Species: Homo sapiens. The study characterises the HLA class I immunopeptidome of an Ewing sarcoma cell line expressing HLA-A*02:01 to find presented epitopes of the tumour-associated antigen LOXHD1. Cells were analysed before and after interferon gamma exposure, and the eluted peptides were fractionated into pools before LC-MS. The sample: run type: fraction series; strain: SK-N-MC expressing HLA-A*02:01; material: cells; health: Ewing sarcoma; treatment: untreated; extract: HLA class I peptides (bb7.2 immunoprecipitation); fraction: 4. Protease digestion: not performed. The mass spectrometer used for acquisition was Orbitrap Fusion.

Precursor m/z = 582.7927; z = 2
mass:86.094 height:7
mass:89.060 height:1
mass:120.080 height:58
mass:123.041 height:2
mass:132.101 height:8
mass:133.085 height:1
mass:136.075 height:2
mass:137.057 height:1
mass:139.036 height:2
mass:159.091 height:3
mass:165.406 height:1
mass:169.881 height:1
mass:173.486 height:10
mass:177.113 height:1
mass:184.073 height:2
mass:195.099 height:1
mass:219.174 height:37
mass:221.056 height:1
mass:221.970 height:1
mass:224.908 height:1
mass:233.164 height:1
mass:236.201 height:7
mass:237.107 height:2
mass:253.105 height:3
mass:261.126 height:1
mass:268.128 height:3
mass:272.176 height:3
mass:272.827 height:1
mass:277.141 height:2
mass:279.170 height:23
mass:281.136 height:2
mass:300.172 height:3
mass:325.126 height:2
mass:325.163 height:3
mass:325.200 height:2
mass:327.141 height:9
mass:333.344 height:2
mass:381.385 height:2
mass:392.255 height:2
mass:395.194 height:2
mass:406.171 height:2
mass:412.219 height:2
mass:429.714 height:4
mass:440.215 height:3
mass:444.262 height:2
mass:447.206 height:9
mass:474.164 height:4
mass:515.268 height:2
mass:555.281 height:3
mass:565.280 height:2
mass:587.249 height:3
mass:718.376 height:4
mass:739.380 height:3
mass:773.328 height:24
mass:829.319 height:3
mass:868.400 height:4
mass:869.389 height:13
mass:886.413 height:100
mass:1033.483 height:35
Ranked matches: {"WIM(+15.99)PDNIFL": 0.99}
Precursor mass error: +2.0 ppm
Intensity explained: 67%
Bond coverage: 5 of 8
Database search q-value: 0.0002
Protein: Immunoglobulin superfamily member 10 (IGSF10, Q6WRI0)
Protein's organism: Homo sapiens
Neutral mass: 1163.571 Da
Fragment annotation: 132.101 is y(1), 279.170 is y(2), 392.255 is y(3), 718.376 is y(6), 300.172 is b(2), 447.206 is b(3), 773.328 is b(6), 886.413 is b(7), 1033.483 is b(8), 868.400 is b(7)-H2O, 869.389 is b(7)-NH3, 272.176 is a(2), 261.126 is internal IM(+15.99), 440.215 is internal PDNI, 474.164 is internal M(+15.99)PDN, 120.080 is immonium F, 159.091 is immonium W